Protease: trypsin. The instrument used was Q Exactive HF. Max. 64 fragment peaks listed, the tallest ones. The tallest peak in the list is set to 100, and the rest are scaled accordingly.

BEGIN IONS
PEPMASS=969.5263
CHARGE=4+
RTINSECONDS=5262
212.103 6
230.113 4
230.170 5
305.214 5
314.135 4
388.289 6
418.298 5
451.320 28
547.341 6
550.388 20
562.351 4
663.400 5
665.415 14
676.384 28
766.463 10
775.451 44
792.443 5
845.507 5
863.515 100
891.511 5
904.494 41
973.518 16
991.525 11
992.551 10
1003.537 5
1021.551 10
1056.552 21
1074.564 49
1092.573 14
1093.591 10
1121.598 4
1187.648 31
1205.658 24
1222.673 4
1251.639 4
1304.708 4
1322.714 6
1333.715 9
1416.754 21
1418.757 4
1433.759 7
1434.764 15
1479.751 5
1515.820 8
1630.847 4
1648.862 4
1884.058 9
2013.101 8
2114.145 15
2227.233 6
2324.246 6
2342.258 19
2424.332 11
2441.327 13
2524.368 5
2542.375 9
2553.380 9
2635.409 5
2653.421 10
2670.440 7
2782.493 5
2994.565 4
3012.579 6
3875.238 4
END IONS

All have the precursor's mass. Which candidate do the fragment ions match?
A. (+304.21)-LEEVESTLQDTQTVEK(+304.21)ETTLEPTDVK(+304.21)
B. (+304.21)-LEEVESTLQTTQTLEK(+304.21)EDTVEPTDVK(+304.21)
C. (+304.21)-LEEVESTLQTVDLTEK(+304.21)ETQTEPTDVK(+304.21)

Answer: C

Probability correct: 0.99
Interpreted peaks: 212.103 = internal-QT-H2O; 230.113 = internal-QT; 305.214 = cleaved tag; 314.135 = internal-PTD; 418.298 = b1; 451.320 = y1; 547.341 = b2; 550.388 = y2; 562.351 = internal-EK(+304.21); 663.400 = internal-TEK(+304.21); 665.415 = y3; 676.384 = b3; 766.463 = y4; 775.451 = b4; 792.443 = internal-TEK(+304.21)E; 845.507 = y5-H2O; 863.515 = y5; 904.494 = b5; 973.518 = b6-H2O; 991.525 = b6; 992.551 = y6; 1074.564 = b7-H2O; 1092.573 = b7; 1187.648 = b8-H2O; 1205.658 = b8; 1304.708 = y9-H2O; 1322.714 = y9; 1333.715 = b9; 1416.754 = b10-H2O; 1434.764 = b10; 1515.820 = b11-H2O; 1630.847 = b12-H2O; 1648.862 = b12; 1884.058 = y11; 2013.101 = y12; 2114.145 = y13; 2227.233 = y14; 2324.246 = y15-H2O; 2342.258 = y15; 2424.332 = b16; 2441.327 = y16; 2524.368 = y17-H2O; 2542.375 = y17; 2553.380 = b17; 2653.421 = y18-NH3; 2670.440 = y18; 2782.493 = b19; 2994.565 = b21-H2O; 3012.579 = b21